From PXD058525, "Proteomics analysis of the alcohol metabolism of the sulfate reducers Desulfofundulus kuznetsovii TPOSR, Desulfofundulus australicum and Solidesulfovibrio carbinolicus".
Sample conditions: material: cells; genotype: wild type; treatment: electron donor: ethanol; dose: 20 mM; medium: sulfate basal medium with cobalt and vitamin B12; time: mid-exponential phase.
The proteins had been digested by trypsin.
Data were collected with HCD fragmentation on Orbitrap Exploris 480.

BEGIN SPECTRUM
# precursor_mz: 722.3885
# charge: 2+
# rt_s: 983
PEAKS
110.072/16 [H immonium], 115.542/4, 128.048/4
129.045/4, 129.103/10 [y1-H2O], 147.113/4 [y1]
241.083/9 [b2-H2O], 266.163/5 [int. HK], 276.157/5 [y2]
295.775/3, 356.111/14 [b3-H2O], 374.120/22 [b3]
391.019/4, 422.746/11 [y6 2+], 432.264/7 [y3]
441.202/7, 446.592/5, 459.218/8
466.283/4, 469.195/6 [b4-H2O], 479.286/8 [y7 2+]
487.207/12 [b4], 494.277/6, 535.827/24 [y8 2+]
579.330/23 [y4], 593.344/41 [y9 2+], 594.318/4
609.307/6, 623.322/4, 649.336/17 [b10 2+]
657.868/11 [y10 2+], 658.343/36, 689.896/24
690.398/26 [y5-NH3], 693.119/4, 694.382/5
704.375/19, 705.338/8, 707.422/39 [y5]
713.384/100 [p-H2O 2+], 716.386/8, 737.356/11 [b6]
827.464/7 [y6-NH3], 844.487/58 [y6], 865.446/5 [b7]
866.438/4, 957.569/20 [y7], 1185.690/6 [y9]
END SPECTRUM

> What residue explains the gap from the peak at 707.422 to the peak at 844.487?
gap=137.065; residue=histidine (H); residue mass=137.059

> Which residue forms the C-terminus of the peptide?
K, lysine.

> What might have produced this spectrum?
EEDLLHKFREK
Probability: 99%

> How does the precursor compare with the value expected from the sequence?
The calculated m/z is 722.3832, so the error is +7.4 ppm.

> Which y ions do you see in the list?
y1, y2, y3, y4, y5, y6, y7, y8, y9 and y10.